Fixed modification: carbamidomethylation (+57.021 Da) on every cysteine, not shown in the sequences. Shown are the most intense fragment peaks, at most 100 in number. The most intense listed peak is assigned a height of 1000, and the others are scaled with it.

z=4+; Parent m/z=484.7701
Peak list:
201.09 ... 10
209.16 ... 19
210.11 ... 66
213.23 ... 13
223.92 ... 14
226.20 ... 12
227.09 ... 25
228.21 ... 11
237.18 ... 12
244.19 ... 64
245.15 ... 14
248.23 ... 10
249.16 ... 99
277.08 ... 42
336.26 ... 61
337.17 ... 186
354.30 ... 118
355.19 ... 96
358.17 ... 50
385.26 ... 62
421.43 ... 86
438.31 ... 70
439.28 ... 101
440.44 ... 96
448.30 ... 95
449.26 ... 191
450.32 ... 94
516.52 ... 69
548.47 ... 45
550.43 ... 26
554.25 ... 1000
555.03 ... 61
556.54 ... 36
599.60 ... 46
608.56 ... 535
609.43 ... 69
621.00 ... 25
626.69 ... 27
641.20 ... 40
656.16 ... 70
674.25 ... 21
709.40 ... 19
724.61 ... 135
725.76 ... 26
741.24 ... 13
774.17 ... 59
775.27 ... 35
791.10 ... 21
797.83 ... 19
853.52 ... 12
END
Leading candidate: LYIVHLSEKEYFAVPK
ID confidence: 99%
Competing matches: nothing close
Precursor mass error: +0.4 ppm; Backbone bonds with an ion: 5 of 15; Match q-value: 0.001; Measured neutral mass: 1935.051 Da
Peak assignments: 554.25 = y14^3 | 608.56 = y15^3 | 724.61 = y12^2 or y6 | 249.16 = a2 | 244.19 = y2 | 774.17 = y13^2 | 599.60 = y10^2 | 277.08 = b2 | 227.09 = y2-17

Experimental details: Sample source (organism): Arabidopsis thaliana. Protein cleavage by trypsin. Tandem mass spectra were obtained on LTQ Orbitrap Velos. Fragment masses are of low resolution, good to about 0.5 m/z.